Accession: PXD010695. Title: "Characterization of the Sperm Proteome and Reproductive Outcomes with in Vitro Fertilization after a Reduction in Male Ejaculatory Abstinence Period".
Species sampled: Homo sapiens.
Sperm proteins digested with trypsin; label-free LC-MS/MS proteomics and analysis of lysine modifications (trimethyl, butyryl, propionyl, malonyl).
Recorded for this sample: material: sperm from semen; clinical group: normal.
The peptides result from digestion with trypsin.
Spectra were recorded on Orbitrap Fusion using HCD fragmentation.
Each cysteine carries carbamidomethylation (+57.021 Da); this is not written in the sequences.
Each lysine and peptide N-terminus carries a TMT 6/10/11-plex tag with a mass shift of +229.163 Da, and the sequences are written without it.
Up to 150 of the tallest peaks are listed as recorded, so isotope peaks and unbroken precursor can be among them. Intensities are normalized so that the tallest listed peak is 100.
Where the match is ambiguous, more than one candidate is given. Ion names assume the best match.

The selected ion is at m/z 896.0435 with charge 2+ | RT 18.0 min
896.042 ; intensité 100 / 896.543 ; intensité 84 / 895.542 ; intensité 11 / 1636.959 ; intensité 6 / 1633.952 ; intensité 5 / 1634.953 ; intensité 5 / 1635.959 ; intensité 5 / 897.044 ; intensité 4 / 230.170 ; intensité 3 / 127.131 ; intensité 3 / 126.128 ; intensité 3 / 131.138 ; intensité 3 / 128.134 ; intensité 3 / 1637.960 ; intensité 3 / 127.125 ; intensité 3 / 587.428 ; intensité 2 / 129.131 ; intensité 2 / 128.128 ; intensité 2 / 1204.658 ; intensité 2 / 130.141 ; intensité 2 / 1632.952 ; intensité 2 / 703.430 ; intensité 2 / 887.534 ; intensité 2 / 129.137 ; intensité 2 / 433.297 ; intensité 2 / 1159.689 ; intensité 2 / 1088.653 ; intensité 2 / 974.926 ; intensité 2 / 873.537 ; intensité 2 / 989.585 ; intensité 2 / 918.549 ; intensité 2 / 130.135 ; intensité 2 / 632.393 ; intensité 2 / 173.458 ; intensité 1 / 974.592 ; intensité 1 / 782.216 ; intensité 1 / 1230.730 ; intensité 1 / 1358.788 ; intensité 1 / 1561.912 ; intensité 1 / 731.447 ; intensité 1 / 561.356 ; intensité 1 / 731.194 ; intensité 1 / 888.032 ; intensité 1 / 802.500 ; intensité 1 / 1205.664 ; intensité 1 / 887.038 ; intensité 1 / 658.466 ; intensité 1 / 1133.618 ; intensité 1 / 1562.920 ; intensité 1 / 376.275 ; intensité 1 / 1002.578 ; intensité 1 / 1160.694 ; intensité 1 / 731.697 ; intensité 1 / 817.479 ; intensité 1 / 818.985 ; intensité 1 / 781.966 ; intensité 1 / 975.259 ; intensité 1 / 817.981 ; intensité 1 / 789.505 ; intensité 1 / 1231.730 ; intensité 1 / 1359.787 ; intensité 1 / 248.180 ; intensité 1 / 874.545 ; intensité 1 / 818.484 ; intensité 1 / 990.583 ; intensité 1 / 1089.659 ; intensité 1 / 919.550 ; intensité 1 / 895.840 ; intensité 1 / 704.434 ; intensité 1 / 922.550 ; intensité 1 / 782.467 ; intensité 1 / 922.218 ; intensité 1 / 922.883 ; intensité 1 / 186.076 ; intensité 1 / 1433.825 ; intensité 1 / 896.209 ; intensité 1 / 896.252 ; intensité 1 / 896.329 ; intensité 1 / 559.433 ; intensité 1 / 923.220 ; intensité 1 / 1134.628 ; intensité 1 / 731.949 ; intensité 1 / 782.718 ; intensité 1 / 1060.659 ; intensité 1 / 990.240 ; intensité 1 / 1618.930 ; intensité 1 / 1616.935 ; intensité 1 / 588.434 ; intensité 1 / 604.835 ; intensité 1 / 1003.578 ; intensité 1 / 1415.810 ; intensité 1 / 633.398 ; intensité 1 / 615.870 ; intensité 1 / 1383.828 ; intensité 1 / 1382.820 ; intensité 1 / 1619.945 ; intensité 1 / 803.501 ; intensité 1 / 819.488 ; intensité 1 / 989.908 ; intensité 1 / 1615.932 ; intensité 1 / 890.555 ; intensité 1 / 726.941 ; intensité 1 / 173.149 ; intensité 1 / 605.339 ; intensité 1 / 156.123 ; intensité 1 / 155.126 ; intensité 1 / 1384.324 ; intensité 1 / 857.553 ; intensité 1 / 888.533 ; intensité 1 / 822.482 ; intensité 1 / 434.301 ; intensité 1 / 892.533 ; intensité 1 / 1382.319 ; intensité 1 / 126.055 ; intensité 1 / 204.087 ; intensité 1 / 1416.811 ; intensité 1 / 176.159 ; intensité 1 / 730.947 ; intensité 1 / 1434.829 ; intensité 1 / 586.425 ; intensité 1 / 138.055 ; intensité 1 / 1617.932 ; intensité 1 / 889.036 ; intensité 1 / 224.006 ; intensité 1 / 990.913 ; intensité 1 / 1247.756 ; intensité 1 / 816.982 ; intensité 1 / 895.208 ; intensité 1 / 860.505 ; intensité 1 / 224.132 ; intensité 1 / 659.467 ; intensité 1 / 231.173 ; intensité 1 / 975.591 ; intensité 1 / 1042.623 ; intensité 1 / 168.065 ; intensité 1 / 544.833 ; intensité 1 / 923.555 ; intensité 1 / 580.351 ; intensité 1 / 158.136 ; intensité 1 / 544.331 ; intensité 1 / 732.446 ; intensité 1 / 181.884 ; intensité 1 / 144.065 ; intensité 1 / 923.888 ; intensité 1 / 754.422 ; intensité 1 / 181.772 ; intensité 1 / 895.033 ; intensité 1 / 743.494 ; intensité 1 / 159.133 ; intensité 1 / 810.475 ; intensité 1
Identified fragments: 376.275 is y1 | 433.297 is y2 | 561.356 is y3 | 632.393 is y4 | 703.430 is y5 | 802.500 is y6 | 873.537 is y7 | 1002.578 is y8 | 1133.618 is y9 | 1204.658 is y10 | 587.428 is b1 | 658.466 is b2 | 789.505 is b3 | 918.549 is b4 | 989.585 is b5 | 1088.653 is b6 | 544.833 is b6++ | 1159.689 is b7 | 580.351 is b7++ | 1230.730 is b8 | 615.870 is b8++ | 1358.788 is b9 | 1415.810 is b10 | 544.331 is y3-NH3 | 559.433 is a1 | 890.555 is a4 | 1060.659 is a6 | 887.038 is prec-H2O++ | 887.534 is prec-NH3++ | 896.042 is prec++ | 230.170 is tag ion | 126.128 is reporter ion | 127.125 is reporter ion | 127.131 is reporter ion | 128.128 is reporter ion | 128.134 is reporter ion | 129.131 is reporter ion | 129.137 is reporter ion | 130.135 is reporter ion | 130.141 is reporter ion | 131.138 is reporter ion | 231.173 is tag ion isotope | 434.301 is y2 isotope | 588.434 is b1 isotope | 633.398 is y4 isotope | 659.467 is b2 isotope | 704.434 is y5 isotope | 803.501 is y6 isotope | 874.545 is y7 isotope | 888.032 is prec-NH3++ isotope | 888.533 is prec-NH3++ 2nd isotope | 889.036 is prec-NH3++ 3rd isotope | 919.550 is b4 isotope | 990.583 is b5 isotope | 1003.578 is y8 isotope | 1089.659 is b6 isotope | 1134.628 is y9 isotope | 1160.694 is b7 isotope | 1205.664 is y10 isotope | 1231.730 is b8 isotope | 1359.787 is b9 isotope | 1416.811 is b10 isotope
Likeliest peptide: KAMEAVAAQGK
Assignment confidence: almost certain
Calculated mass: 1790.0693 Da
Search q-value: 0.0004
Measured neutral mass: 1790.072 Da